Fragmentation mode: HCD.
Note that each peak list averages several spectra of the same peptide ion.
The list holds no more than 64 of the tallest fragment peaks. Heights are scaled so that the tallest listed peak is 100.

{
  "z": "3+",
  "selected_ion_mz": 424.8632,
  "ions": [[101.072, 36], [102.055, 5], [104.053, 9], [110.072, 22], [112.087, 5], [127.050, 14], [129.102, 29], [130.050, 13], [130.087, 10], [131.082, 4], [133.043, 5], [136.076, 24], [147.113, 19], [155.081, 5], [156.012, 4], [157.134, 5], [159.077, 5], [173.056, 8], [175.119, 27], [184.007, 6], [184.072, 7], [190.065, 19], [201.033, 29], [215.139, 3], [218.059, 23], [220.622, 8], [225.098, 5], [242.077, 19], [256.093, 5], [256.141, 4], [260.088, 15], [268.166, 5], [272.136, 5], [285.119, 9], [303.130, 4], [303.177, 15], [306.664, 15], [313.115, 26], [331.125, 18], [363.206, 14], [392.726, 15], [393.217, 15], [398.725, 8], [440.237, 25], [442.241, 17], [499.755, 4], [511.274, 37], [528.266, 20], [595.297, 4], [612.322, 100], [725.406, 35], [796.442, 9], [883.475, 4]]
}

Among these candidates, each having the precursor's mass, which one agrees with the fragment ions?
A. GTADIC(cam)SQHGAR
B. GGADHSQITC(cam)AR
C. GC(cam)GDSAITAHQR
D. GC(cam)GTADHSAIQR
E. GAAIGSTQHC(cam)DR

C, peptide GC(cam)GDSAITAHQR.

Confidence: 99%
Fragment ions: y5 (612.32), y4 (511.27), imm Q (101.07), y6 (725.41), y1 (175.12), y3 (440.24), b2 (218.06), imm H (110.07), y10(2+) (528.27), a2 (190.07), int GDS-H2O (242.08), int GDSA (331.13), y8(2+) (442.24), int GDS (260.09), y5(2+) (306.66), y2 (303.18), y6(2+) (363.21), y7 (796.44), y3(2+) (220.62), y7(2+) (398.73), int GD (173.06), imm R-NH3 (112.09), int SA (159.08), imm C(cam) (133.04), int SA-CO (131.08), y5-NH3 (595.30), y8 (883.48), y9(2+) (499.76), y4(2+) (256.14), int IT (215.14)